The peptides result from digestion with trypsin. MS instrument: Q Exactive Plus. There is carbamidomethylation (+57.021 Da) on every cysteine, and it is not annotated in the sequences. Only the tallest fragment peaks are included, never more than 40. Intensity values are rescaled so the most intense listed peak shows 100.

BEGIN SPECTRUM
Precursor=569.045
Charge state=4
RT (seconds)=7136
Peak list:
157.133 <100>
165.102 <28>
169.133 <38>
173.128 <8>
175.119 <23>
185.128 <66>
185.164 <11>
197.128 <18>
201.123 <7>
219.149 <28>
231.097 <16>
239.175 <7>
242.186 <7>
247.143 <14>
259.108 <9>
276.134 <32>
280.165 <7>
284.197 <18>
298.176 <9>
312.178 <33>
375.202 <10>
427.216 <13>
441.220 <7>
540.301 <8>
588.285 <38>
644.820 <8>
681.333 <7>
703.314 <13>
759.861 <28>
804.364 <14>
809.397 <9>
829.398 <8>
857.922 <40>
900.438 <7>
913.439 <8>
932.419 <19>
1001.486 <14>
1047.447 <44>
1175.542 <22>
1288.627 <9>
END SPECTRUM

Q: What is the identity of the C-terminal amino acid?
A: Arginine (R).

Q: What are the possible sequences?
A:
#1 ALVFQPVTELKDQTDFEHR, high

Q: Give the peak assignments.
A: {"175.119": "y_1", "312.178": "y_2", "441.220": "y_3", "588.285": "y_4", "703.314": "y_5", "804.364": "y_6", "932.419": "y_7", "1047.447": "y_8", "1175.542": "y_9", "1288.627": "y_10", "644.820": "y_10++", "759.861": "y_12++", "809.397": "y_13++", "857.922": "y_14++", "185.128": "b_2", "284.197": "b_3", "913.439": "y_15-NH3++", "157.133": "a_2", "169.133": "internal-PV-CO", "173.128": "internal-VT-CO", "197.128": "internal-PV", "201.123": "internal-VT", "219.149": "internal-VF-CO", "231.097": "internal-TE", "242.186": "internal-LK", "247.143": "internal-VF", "276.134": "internal-FQ", "280.165": "internal-PVT-H2O", "298.176": "internal-PVT", "375.202": "internal-VFQ", "427.216": "internal-PVTE", "540.301": "internal-PVTEL"}

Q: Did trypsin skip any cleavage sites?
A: Total missed: 1 (after K11).